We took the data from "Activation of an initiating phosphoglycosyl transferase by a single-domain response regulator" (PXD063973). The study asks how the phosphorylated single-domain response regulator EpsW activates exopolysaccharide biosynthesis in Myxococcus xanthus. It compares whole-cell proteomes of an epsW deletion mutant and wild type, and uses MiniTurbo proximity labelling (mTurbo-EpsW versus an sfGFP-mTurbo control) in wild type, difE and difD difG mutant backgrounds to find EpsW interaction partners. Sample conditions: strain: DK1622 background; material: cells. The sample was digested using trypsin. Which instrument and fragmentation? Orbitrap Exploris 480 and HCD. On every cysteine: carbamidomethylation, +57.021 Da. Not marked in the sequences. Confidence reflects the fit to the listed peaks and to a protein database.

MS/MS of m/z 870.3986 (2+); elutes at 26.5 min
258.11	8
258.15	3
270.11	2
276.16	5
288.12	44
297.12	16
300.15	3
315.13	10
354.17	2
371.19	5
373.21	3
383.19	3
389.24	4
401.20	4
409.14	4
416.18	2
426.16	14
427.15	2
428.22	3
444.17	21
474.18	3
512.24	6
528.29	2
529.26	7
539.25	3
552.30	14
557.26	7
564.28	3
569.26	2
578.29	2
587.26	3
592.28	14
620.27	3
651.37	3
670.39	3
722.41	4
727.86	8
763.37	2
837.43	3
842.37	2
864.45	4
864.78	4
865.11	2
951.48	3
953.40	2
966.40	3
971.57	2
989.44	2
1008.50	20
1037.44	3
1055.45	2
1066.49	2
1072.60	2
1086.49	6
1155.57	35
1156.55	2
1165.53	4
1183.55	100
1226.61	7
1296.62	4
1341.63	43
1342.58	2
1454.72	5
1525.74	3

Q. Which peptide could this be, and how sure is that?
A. EGQEIPPFYDSMQAK - 99%

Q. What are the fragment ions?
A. 564.28 is y5+; 842.37 is y7+ +YD; 989.44 is y8+ +F; 1086.49 is y9+ +P; 1183.55 is y10+ +P; 592.28 is y10++; 1296.62 is y11+ +I; 315.13 is b3+ +EGQ; 444.17 is b4+ +E; 557.26 is b5+ +I; 1165.53 is y10-H2O+; 297.12 is b3-H2O+; 426.16 is b4-H2O+; 539.25 is b5-H2O+; 416.18 is a4+; 529.26 is a5+; 258.11 is int(QE); 371.19 is int(QEI); 428.22 is int(GQEI); 620.27 is int(PPFYD)
Likely co-fragmented peptide: SEALNAFGNDAVYIEK [z=2] - 276.16 is y2+; 288.12 is b3+; 389.24 is y3+; 401.20 is b4+; 552.30 is y4+; 651.37 is y5+; 722.41 is y6+; 837.43 is y7+; 951.48 is y8+; 1008.50 is y9+; 1155.57 is y10+; 1226.61 is y11+